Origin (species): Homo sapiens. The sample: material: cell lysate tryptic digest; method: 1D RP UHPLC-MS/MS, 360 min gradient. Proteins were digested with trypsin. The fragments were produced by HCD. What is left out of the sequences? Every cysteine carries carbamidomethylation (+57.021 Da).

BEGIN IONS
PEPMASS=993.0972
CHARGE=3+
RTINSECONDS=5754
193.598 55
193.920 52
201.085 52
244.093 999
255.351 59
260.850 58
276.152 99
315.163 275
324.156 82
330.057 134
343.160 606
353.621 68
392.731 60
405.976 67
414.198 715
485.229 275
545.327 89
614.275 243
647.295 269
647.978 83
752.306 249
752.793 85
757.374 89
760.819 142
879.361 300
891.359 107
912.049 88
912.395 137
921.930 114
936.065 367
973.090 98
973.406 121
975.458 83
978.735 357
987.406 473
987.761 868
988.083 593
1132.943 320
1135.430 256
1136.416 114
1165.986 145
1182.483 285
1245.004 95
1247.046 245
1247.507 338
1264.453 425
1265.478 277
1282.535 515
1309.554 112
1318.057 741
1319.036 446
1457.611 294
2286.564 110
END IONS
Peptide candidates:
1) [Carbamyl]-EAVAAEVKNEEEDQKEDEEDQNEEK, 0.90
Formula: C118H185N33O57; Theoretical neutral mass: 2976.2592 Da; Precursor error: +3.5 ppm; Explained intensity: 53%; Organism: Homo sapiens; Order not fixed by the main ion series: E1-A2, V7-D13, Q14-E16, D17-E18, E19-D20, Q21-E23, E24-K25
Peak assignments: internal AE 201.09, b2 244.09, y2 276.15, a3 315.16, y5^2 324.16, b3 343.16, b4 414.20, b5 485.23, b6 614.28, y5 647.30, y12-17^2 752.31, y12^2 760.82, y7 891.36, b16^2 921.93, prec-17^3 987.41, y9 1135.43, b20^2 1165.99, y19^2 1182.48, y21^2 1282.54, y22-17^2 1309.55, y22^2 1318.06, b13 1457.61